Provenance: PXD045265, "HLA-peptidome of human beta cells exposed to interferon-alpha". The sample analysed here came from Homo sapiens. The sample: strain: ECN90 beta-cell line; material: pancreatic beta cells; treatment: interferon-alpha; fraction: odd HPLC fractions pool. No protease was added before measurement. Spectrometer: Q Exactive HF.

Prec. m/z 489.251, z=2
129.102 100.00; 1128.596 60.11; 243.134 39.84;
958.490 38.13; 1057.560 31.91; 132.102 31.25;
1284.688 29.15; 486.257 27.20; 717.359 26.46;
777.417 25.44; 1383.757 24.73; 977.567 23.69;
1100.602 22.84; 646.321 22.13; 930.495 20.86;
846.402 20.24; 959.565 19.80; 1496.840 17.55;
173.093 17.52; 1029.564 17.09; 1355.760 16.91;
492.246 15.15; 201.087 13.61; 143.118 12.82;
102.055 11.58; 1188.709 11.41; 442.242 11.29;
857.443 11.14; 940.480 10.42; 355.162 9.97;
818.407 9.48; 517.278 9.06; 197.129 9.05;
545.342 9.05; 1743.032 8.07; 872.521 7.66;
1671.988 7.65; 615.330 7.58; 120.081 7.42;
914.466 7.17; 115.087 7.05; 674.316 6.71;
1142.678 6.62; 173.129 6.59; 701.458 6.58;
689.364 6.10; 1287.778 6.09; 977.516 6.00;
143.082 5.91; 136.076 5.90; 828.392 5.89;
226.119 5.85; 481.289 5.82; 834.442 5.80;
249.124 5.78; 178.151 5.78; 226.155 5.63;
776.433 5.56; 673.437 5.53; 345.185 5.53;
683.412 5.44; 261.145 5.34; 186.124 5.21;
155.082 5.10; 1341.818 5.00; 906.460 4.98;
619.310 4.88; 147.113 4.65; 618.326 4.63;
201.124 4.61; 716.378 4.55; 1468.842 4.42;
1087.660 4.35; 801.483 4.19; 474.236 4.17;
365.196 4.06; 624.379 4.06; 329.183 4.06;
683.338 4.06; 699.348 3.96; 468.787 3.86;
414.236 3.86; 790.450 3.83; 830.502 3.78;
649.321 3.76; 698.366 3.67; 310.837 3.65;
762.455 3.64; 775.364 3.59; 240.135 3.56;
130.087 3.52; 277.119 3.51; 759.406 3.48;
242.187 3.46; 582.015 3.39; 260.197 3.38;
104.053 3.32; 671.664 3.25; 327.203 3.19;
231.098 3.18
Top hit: AEKYPGAEL [0.99]
Modified residues: none | Elemental formula: C44H68N10O15 | Calculated monoisotopic mass: 976.4866 Da | Bond coverage: 7 of 8 | Species: Homo sapiens | Observed mass: 976.487 Da
Fragment matches: 132.102 [y1], 261.145 [y2], 486.257 [y5], 649.321 [y6], 777.417 [y7], 906.460 [y8], 201.087 [b2], 329.183 [b3], 492.246 [b4], 646.321 [b6], 717.359 [b7], 846.402 [b8], 243.134 [y2-H2O], 759.406 [y7-H2O], 474.236 [b4-H2O], 699.348 [b7-H2O], 828.392 [b8-H2O], 173.093 [a2], 618.326 [a6], 689.364 [a7], 818.407 [a8], 226.119 [internal PGA], 355.162 [internal PGAE], 102.055 [imm E], 136.076 [imm Y]